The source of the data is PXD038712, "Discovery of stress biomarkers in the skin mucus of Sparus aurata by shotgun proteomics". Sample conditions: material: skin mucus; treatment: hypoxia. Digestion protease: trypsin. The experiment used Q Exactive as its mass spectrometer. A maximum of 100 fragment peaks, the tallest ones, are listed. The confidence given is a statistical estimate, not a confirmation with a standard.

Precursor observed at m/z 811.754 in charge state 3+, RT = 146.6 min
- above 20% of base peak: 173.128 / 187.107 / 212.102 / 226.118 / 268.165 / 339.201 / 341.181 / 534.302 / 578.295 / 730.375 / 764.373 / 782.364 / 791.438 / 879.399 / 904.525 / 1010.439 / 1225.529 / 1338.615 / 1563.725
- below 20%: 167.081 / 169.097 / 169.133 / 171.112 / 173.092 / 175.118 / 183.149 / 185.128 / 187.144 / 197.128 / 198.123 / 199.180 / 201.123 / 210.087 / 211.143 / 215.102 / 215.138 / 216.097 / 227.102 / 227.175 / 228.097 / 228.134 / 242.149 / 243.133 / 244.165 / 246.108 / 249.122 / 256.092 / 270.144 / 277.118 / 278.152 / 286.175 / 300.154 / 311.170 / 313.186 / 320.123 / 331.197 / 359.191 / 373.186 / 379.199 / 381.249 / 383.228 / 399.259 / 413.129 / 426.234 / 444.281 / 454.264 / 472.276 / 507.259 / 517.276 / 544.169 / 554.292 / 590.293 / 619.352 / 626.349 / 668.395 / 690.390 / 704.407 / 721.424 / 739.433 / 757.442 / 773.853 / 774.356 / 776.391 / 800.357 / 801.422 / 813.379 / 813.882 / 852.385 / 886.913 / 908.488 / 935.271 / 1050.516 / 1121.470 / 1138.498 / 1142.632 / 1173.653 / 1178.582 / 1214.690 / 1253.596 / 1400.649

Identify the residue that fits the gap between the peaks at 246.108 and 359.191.
The residue matching the gap of 113.083 is leucine or isoleucine (L/I), residue mass 113.084.

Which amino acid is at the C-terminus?
It is lysine (K).

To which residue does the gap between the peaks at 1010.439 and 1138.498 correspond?
The peaks are 128.059 apart, matching glutamine (Q) with residue mass 128.059.

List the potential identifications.
ASSILLTAIPQISQMDWAQTMK [very high]

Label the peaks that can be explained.
228.097 b3-H2O | 246.108 b3 | 268.165 internal LTA-H2O | 278.152 y2 | 286.175 internal LTA | 331.197 a4 | 339.201 internal IPQ | 341.181 b4-H2O | 359.191 b4 | 379.199 y3 | 383.228 internal TAIP | 399.259 internal LLTA | 426.234 internal PQIS | 444.281 a5 | 454.264 b5-H2O | 472.276 b5 | 507.259 y4 | 554.292 internal PQISQ | 578.295 y5 | 668.395 b7-H2O | 739.433 b8-H2O | 757.442 b8 | 764.373 y6 | 773.853 y13-NH3 2+ | 774.356 y13-NH3 2+ M+1 | 782.364 y13 2+ | 879.399 y7 | 1010.439 y8 | 1121.470 y9-NH3 | 1138.498 y9 | 1225.529 y10 | 1338.615 y11 | 1563.725 y13

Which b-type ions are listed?
b3, b4, b5 and b8.

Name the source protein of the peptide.
S-methyl-5'-thioadenosine phosphorylase (MTAP, A0A671X393), residues 244 to 265.

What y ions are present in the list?
y2, y3, y4, y5, y6, y7, y8, y9, y10, y11 and y13.

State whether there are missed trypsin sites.
There are none.